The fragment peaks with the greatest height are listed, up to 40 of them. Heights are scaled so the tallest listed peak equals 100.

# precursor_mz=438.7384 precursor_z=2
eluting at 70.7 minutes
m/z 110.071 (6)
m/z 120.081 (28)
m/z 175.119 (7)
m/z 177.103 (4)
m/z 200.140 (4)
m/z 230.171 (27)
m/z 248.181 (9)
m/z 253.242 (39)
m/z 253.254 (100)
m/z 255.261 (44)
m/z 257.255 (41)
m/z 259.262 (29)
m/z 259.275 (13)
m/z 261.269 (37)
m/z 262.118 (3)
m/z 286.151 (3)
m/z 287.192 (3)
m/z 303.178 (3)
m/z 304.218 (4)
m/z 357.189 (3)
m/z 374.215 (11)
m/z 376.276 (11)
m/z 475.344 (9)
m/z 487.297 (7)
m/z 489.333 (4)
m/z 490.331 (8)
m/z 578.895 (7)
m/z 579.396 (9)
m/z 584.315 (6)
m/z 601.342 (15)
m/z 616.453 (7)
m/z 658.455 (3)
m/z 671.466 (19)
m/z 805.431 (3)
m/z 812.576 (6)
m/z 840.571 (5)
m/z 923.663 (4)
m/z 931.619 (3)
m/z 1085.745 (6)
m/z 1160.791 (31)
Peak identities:
120.081 → Imm-F
175.119 → y1
286.151 → y2-NH3
303.178 → y2
357.189 → y3-NH3
374.215 → y3
487.297 → y4
584.315 → y5-NH3
601.342 → y5
805.431 → y7
Leading candidate: AGFNIAQR (90%)
Modified residues: none | Chemical formula: C38H61N13O11 | Theoretical neutral mass: 875.4613 Da | Precursor mass error: +1.0 ppm | Matched intensity: 15% | Backbone bonds with an ion: 6 of 7 | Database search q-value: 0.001 | From protein: Large subunit ribosomal protein L11e (MGAL_10B041348, A0A8B6DFD0) | Location: 136-143 | Protein's organism: Mytilus galloprovincialis | Measured neutral mass: 875.462 Da | Order taken from the database: G2-F3

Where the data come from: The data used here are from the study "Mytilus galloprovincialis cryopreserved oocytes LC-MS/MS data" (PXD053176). Derived from Mytilus galloprovincialis. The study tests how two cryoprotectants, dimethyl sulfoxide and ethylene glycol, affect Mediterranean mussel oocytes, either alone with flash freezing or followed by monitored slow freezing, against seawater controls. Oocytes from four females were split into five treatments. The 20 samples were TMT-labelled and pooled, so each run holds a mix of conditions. The sample: material: oocytes; multiplexed conditions: seawater control, DMSO 1.5 M, ethylene glycol 1.5 M, each cryoprotectant with flash freezing or monitored slow freezing; fraction: 8. The peptides come from proteins digested with trypsin. Acquired on LTQ Orbitrap Elite.